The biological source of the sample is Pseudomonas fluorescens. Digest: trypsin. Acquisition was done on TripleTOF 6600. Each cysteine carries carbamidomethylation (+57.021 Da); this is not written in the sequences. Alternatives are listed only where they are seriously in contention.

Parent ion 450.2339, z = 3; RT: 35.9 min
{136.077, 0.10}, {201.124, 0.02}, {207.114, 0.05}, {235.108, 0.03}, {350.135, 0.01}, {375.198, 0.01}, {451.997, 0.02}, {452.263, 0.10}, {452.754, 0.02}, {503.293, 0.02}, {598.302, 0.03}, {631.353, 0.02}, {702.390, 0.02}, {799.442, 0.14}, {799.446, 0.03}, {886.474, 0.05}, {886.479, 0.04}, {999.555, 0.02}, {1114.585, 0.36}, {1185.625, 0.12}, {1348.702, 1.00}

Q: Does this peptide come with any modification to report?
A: Modifications to report: none.

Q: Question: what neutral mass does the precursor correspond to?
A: The neutral mass is 1347.680 Da, from (m/z − 1.00728) × 3.

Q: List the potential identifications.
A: {"YADLSPAQKAER": "high"}

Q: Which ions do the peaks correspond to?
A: 136.077 -> Y immonium, 201.124 -> int(LS), 207.114 -> a2, 235.108 -> b2, 350.135 -> b3, 375.198 -> y3, 503.293 -> y4, 631.353 -> y5, 702.390 -> y6, 799.442 -> y7, 886.474 -> y8, 999.555 -> y9, 1114.585 -> y10, 1185.625 -> y11

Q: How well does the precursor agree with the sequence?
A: Computed m/z 450.2334, giving +1.2 ppm error.

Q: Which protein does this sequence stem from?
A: Adenosylhomocysteinase (ahcY, Q3K5D7), residues 406 to 417.

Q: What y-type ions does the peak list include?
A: y3, y4, y5, y6, y7, y8, y9, y10 and y11.

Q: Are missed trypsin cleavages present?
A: 1: after K9.